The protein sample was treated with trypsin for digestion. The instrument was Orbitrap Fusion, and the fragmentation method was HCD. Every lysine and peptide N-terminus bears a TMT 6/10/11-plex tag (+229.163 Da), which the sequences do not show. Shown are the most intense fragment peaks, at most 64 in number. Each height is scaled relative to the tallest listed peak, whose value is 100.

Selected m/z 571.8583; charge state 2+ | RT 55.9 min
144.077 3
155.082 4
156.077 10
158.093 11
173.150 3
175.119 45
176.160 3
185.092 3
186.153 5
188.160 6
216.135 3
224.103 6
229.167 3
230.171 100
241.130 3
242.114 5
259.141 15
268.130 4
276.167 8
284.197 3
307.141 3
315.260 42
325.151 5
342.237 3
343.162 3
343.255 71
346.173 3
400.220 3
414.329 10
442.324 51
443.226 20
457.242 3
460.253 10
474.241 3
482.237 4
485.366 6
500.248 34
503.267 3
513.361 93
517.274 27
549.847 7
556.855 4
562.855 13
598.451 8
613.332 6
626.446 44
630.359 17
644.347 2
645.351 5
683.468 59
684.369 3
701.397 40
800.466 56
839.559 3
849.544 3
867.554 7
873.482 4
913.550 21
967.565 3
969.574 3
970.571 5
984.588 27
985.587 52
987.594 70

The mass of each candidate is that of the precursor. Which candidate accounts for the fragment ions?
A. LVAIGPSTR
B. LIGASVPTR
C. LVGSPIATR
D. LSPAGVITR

A fits best. The number of matched b and y ions is 14 for A, 7 for B, 7 for C and 5 for D.

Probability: 0.99
Peak annotations:
155.082: GP internal
158.093: y1-NH3
175.119: y1
185.092: PS internal
224.103: GPS-H2O internal
230.171: cleaved tag
242.114: GPS internal
259.141: y5^2+
276.167: y2
284.197: VAI internal
315.260: a1
343.162: GPST internal
343.255: b1
346.173: y3-NH3
414.329: a2
442.324: b2
443.226: y4-NH3
460.253: y4
485.366: a3
500.248: y5-NH3
513.361: b3
517.274: y5
562.855: p-H2O^2+
598.451: a4
613.332: y6-NH3
626.446: b4
630.359: y6
683.468: b5
684.369: y7-NH3
701.397: y7
800.466: y8
839.559: a7
849.544: b7-H2O
867.554: b7